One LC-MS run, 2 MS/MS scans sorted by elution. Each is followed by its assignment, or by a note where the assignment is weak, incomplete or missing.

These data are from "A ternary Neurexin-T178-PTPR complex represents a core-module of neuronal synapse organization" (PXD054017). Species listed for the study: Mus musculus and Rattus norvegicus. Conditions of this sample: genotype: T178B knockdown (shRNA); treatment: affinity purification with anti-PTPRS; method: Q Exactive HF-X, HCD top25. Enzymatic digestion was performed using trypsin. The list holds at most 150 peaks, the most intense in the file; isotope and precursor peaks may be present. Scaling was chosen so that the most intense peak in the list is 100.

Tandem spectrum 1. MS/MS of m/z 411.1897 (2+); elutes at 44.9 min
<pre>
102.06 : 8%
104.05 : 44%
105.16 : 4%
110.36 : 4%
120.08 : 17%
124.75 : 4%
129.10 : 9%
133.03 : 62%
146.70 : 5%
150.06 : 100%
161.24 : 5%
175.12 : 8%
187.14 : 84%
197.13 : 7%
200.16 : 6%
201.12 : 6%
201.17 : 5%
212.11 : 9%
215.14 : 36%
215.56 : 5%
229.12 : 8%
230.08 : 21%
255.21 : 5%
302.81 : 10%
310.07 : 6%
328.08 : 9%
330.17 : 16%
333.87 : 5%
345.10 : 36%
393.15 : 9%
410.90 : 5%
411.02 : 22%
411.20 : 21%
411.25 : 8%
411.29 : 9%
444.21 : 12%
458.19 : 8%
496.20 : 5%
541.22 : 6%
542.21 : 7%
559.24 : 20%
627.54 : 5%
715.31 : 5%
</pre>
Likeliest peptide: unidentified

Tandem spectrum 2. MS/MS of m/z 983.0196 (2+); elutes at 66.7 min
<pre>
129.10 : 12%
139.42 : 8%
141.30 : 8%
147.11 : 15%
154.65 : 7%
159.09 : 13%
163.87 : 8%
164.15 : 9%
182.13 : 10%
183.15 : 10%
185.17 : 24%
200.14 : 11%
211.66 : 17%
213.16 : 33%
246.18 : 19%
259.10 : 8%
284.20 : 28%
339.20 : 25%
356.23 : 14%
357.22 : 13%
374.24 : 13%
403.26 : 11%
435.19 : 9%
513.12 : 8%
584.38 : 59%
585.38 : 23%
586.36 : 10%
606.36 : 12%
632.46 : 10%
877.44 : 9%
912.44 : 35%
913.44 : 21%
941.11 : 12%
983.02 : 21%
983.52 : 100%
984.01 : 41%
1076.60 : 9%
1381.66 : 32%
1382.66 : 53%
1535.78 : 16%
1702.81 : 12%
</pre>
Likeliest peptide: no reliable match